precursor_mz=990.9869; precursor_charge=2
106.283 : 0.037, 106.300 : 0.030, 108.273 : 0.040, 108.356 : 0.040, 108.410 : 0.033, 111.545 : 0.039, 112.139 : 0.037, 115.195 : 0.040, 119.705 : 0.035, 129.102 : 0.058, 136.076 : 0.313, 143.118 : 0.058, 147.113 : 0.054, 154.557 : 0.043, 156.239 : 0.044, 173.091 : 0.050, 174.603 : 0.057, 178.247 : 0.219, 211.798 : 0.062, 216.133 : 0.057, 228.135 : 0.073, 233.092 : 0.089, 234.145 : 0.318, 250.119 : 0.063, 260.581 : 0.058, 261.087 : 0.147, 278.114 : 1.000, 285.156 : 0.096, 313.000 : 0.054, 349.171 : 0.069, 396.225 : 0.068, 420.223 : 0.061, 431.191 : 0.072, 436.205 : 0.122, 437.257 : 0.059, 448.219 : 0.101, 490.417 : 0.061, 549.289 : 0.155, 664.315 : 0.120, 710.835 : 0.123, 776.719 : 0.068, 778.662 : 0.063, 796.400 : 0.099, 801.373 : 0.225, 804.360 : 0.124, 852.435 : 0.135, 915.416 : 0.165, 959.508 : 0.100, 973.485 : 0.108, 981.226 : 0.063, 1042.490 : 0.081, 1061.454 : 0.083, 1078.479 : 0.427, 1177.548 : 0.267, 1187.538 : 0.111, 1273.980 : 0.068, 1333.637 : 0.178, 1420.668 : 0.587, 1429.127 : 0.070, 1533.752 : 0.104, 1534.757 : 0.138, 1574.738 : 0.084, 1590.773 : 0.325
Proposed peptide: YNIGLSK[Formyl]VYNHDLSDSK
Posterior probability: 0.90
Formula: C87H133N23O30
Calculated mass: 1979.9589 Da
Mass error: +0.2 ppm
Matched intensity: 71%
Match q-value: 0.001
Measured neutral mass: 1979.959 Da
Stretches of unproven order: Y1-N2
Peak assignments: {"147.11": "y1", "234.15": "y2", "349.17": "y3", "436.21": "y4", "549.29": "y5", "664.32": "y6", "801.37": "y7", "915.42": "y8", "1078.48": "y9", "1177.55": "y10", "1333.64": "y11", "1420.67": "y12", "710.84": "y12^2+", "1533.75": "y13", "1590.77": "y14", "852.44": "y15^2+", "278.11": "b2", "448.22": "b4", "129.10": "y1-H2O", "216.13": "y2-H2O", "1061.45": "y9-NH3", "261.09": "b2-NH3", "431.19": "b4-NH3", "250.12": "a2", "420.22": "a4", "228.14": "int(NI)", "285.16": "int(NIG)", "136.08": "imm. Y", "1534.76": "y13 13C"}

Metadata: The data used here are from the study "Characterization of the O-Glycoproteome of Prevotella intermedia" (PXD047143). Sample from Prevotella intermedia ATCC 25611 = DSM 20706. Sample details: strain: ATCC 25611. Enzyme: trypsin. Instrument | Orbitrap Fusion Lumos.